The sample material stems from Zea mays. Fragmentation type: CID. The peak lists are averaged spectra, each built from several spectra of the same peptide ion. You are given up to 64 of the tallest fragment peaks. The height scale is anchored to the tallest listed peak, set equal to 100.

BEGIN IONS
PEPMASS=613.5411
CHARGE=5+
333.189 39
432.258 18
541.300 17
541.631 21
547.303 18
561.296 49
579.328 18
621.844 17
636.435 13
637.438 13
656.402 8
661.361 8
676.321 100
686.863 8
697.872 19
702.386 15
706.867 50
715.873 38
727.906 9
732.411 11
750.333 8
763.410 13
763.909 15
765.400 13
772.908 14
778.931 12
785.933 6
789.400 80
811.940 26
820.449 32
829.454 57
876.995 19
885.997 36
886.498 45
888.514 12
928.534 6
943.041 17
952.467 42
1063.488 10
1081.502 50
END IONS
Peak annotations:
333.19  y2
432.26  y3
561.30  y4
676.32  y5
789.40  y6
952.47  y7
1081.50  y8
636.44  b6
888.51  b8
778.93  b15++
829.45  b16++
886.00  b17++
1063.49  y8-H2O
820.45  b16-H2O++
877.00  b17-H2O++
661.36  internal PVLVHD
886.50  b17++ isotope
Peptide call: KVPVLVHDGKPVAESTIIVEYIDEVWK (very likely)
Molecular formula: C143H227N33O41; Bond coverage: 12 of 26; Source protein: Glutathione transferase GST 23 (Q9FQA3); Position in protein: 54-80; Order not fixed by the main ion series: K1-V6, H7-D8, G9-S15, I18-V19, W26-K27